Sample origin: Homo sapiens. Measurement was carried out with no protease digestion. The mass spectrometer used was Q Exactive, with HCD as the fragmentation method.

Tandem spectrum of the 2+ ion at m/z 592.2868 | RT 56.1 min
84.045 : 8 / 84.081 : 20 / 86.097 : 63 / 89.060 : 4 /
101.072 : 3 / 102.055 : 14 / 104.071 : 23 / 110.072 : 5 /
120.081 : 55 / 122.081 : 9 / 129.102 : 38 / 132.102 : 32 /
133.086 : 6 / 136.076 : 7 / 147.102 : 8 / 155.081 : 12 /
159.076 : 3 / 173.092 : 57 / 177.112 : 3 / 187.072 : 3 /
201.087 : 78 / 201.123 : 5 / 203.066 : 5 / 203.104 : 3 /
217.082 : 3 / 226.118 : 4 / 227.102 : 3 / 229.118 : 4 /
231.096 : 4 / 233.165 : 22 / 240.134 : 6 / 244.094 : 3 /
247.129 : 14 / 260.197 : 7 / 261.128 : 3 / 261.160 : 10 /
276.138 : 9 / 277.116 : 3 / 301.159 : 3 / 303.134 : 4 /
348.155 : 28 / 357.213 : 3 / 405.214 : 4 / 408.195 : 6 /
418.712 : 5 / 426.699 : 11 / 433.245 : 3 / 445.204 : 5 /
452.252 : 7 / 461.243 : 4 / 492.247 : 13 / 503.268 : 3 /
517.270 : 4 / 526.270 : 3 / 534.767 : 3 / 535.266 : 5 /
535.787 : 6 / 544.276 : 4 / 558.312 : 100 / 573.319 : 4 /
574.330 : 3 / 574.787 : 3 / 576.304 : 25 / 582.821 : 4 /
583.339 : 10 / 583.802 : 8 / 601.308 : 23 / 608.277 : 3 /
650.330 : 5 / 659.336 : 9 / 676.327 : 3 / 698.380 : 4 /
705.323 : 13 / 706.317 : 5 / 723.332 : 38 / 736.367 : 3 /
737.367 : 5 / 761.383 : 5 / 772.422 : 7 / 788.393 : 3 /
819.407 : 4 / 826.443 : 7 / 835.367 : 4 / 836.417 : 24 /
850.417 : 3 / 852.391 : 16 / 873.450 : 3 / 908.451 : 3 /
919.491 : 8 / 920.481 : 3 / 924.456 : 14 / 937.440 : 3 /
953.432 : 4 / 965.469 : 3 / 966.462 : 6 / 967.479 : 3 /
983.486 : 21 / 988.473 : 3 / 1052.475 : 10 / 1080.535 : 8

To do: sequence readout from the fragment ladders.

Converting the precursor at m/z 592.2868 (2+) to neutral mass gives 1182.559 Da.

y-ion ladder, read starting at the C-terminus, from H2O plus a proton (19.018):
y1 132.102: +113.084 = L/I
y2 247.129: +115.027 = D
y? 576.304: +329.175 = an unassigned stretch
y? 723.332: +147.028 = M(+15.99)
y? 836.417: +113.085 = L/I
y? 983.486: +147.069 = F
MH+ exceeds the last y ion by 200.08, corresponding to a gap, perhaps A + E, or C + P

Take a proton (1.007) as the start and read the b series from the N-terminus:
b2 201.087: +200.080 = a gap, perhaps A + E, or C + P
b3 348.155: +147.068 = F
b4 461.243: +113.088 = L/I
b5 608.277: +147.034 = M(+15.99)
b6 736.367: +128.090 = K
b7 850.417: +114.050 = N
b8 937.440: +87.023 = S
b9 1052.475: +115.035 = D
From the last b ion up to MH+ less water: 113.08 = L/I

Reading, N- to C-terminus: (200.080 Da)FLM[+15.9949]KNSDL (unresolved stretches are given as masses). L stands for leucine or isoleucine, which have the same mass.

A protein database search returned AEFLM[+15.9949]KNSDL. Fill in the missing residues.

AE weighs 200.080, for the gap of 200.080.
The peptide's calculated mass is 1182.559 Da.

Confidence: very high
Annotated peaks: b2 201.087 | imm. L/I 86.097 | a2 173.092 | imm. F 120.081 | y6 723.332 | y1 132.102 | b3 348.155 | y5 576.304 | y7 836.417 | internal-FL-CO 233.165 | y8 983.486 | imm. K-NH3 84.081 | imm. E 102.055 | y2 247.129 | y8++ 492.247 | y6-H2O 705.323 | internal-FL 261.160 | b9 1052.475 | internal-M[+15.9949]K 276.138 | y6-CH4SO 659.336 | imm. E-H2O 84.045 | y8-CH4SO 919.491 | y7-CH4SO 772.422 | internal-FLM[+15.9949] 408.195 | y8-NH3 966.462 | y7++ 418.712 | y6-NH3 706.317 | internal-KNSD 445.204 | internal-SD 203.066 | b4 461.243 | y2-H2O 229.118 | b5-CH4SO 544.276 | internal-LM[+15.9949]KN 503.268 | internal-EF 277.116 | b7 850.417 | internal-LM[+15.9949] 261.128 | b5 608.277 | b9-CH4SO 988.473 | b6 736.367 | b8 937.440 | a4 433.245 | b8-CH4SO 873.450 | y8-H2O 965.469